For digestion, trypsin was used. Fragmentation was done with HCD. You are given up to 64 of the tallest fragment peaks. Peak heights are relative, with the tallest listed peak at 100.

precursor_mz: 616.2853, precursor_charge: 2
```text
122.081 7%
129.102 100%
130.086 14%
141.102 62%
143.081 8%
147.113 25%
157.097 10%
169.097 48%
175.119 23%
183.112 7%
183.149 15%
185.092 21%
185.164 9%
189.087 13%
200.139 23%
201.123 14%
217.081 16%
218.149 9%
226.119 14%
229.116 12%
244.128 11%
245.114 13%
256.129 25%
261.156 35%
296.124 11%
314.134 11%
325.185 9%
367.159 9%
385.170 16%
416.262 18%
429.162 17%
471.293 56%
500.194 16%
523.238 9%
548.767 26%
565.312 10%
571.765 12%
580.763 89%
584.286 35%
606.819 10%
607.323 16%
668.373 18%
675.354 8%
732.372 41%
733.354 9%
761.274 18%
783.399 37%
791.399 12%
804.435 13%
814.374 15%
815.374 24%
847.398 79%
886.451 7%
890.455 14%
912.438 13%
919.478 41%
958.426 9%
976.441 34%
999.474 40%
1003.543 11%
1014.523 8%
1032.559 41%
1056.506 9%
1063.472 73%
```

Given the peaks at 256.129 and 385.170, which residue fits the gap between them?
For a gap of 129.041, the match is glutamate (E), with residue mass 129.043.

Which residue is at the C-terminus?
Lysine [K].

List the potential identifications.
APSEN[Deamidated]GGM[Oxidation]PINK, 99%

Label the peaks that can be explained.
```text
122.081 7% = n/a
129.102 100% = y1-18
130.086 14% = y1-17
141.102 62% = a2
143.081 8% = n/a
147.113 25% = y1
157.097 10% = internal PS-28
169.097 48% = b2
175.119 23% = n/a
183.112 7% = n/a
183.149 15% = n/a
185.092 21% = internal PS
185.164 9% = n/a
189.087 13% = internal SE-28
200.139 23% = n/a
201.123 14% = n/a
217.081 16% = internal SE
218.149 9% = n/a
226.119 14% = n/a
229.116 12% = n/a
244.128 11% = y2-17
245.114 13% = n/a
256.129 25% = b3
261.156 35% = y2
296.124 11% = internal PSE-18
314.134 11% = internal PSE
325.185 9% = internal PIN
367.159 9% = b4-18
385.170 16% = b4
416.262 18% = n/a
429.162 17% = internal PSEN[Deamidated]
471.293 56% = y4
500.194 16% = b5
523.238 9% = y10-18^2+
548.767 26% = y11-64^2+
565.312 10% = n/a
571.765 12% = y11-18^2+
580.763 89% = y11^2+
584.286 35% = prec-64^2+
606.819 10% = n/a
607.323 16% = n/a
668.373 18% = y7-64
675.354 8% = y6
732.372 41% = y7
733.354 9% = n/a
761.274 18% = b8
783.399 37% = y8-64
791.399 12% = n/a
804.435 13% = n/a
814.374 15% = n/a
815.374 24% = n/a
847.398 79% = y8
886.451 7% = n/a
890.455 14% = n/a
912.438 13% = y9-64
919.478 41% = n/a
958.426 9% = y9-18
976.441 34% = y9
999.474 40% = y10-64
1003.543 11% = n/a
1014.523 8% = n/a
1032.559 41% = n/a
1056.506 9% = n/a
1063.472 73% = y10
```

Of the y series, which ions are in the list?
y1, y2, y4, y6, y7, y8, y9, y10 and y11.

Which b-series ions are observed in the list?
b2, b3, b4, b5 and b8.